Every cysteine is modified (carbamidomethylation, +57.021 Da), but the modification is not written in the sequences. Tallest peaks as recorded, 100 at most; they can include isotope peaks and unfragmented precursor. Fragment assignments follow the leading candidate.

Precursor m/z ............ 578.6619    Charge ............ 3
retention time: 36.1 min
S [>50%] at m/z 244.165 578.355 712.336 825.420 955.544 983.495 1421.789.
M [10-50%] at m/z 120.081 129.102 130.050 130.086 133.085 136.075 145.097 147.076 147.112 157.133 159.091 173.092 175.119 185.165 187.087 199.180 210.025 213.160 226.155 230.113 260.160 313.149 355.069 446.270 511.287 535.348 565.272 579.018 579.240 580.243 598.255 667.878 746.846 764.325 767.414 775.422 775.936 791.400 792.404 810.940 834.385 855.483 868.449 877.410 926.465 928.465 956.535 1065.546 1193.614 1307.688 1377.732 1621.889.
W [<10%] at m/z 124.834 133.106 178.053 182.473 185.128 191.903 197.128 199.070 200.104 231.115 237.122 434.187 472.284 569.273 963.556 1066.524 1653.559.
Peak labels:
mz,ion
129.10,y1-18
130.09,y1-17
147.11,y1
157.13,a2
159.09,imm(W)
185.13,b2
226.16,y2-18
244.17,y2
472.28,y4
667.88,y12^2
767.41,b8
775.42,y14^2
810.94,y15^2
963.56,b10
1377.73,b13
1421.79,y13
Proposed peptides:
  IAQSGRPGPVWIDIPK (confidence 50%)
  LAQSGRPGPVWIDIPK (confidence 50%)
The I/L forms fit the peaks equally well.
Neutral mass: 1732.964 Da

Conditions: Digested with trypsin. Mass spectrometer: Q Exactive Plus.